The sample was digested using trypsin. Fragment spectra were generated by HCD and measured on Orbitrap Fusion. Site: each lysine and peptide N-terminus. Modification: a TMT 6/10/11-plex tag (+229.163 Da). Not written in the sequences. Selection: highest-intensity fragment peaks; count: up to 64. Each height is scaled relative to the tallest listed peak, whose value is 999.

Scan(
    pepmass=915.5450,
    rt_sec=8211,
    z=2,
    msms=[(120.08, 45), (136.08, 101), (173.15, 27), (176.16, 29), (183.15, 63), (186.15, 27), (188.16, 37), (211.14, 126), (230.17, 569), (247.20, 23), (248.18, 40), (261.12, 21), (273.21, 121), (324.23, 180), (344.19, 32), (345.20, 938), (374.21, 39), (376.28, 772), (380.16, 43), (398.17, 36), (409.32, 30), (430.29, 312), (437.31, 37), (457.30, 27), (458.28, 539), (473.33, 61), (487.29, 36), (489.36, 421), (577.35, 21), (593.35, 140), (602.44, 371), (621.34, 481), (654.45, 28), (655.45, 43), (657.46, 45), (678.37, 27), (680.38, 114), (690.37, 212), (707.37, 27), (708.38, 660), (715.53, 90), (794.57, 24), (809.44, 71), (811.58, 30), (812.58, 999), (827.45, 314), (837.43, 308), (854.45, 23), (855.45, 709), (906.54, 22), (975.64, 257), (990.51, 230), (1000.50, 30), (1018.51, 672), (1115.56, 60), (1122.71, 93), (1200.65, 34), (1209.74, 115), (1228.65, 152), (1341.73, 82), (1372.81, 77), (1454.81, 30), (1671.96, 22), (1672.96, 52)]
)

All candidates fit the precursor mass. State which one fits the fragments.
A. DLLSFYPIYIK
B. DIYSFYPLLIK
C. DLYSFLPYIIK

Answer: B
Count the b and y ions that match: 7 for A, 19 for B and 15 for C.

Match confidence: near certain
Fragment matches: Imm-F (120.08); Imm-Y (136.08); int PL-CO (183.15); int PL (211.14); intact tag (230.17); int YP (261.12); int PLL (324.23); b1 (345.20); int YPL (374.21); y1 (376.28); int YSF-H2O (380.16); int YSF (398.17); a2 (430.29); int PLLI (437.31); b2 (458.28); int YPLL (487.29); y2 (489.36); a3 (593.35); y3 (602.44); b3 (621.34); a4 (680.38); b4-H2O (690.37); b4 (708.38); y4 (715.53); y5 (812.58); a5 (827.45); b5-H2O (837.43); b5 (855.45); precursor-H2O^2 (906.54); y6 (975.64); a6 (990.51); b6-H2O (1000.50); b6 (1018.51); b7 (1115.56); y7 (1122.71); a8 (1200.65); y8 (1209.74); b8 (1228.65); b9 (1341.73); y9 (1372.81); b10 (1454.81)